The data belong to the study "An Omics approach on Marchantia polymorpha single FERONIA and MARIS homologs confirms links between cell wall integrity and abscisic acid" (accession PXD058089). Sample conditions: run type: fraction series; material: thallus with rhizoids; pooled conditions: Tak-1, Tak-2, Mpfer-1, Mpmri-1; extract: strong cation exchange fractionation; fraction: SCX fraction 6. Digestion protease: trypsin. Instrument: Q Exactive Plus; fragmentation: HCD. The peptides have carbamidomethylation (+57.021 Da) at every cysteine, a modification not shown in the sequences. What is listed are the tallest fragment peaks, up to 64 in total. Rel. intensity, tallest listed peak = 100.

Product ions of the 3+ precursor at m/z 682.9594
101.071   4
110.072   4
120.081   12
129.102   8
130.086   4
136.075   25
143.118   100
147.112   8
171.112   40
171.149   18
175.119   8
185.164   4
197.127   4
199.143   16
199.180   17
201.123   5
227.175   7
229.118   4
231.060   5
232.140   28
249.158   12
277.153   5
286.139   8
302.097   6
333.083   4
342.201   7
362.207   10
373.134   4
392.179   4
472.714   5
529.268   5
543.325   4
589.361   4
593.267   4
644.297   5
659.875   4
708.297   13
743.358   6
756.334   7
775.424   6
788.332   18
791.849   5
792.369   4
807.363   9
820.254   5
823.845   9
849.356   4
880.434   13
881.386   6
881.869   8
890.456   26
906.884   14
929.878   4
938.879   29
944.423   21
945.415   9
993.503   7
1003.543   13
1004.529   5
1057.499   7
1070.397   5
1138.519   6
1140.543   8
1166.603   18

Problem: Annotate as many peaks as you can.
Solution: 110.072 = immonium H, 143.118 = a2, 171.112 = b2, 175.119 = y1, 231.060 = internal DD, 232.140 = y2, 286.139 = b3, 302.097 = internal DDA, 333.083 = internal GCD, 472.714 = y8^2, 529.268 = y5-64, 593.267 = y5, 644.297 = y6-64, 708.297 = y6, 756.334 = y13-64^2, 788.332 = y13^2, 791.849 = y14-64^2, 807.363 = y7, 823.845 = y14^2, 906.884 = y16-64^2, 929.878 = y16-18^2, 938.879 = y16^2, 944.423 = y8, 993.503 = y9-64, 1057.499 = y9

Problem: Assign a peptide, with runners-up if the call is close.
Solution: AVDDAGCDWIHVDVM[Oxidation]DGR
Probability correct: 99%

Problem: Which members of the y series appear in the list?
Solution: y1, y2, y5, y6, y7, y8, y9, y13, y14 and y16.

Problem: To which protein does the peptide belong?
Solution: ribulose-phosphate 3-epimerase (AXG93_763s1190, A0A176WRD6), residues 267 to 284; the same sequence is also encoded elsewhere (other genes: 1).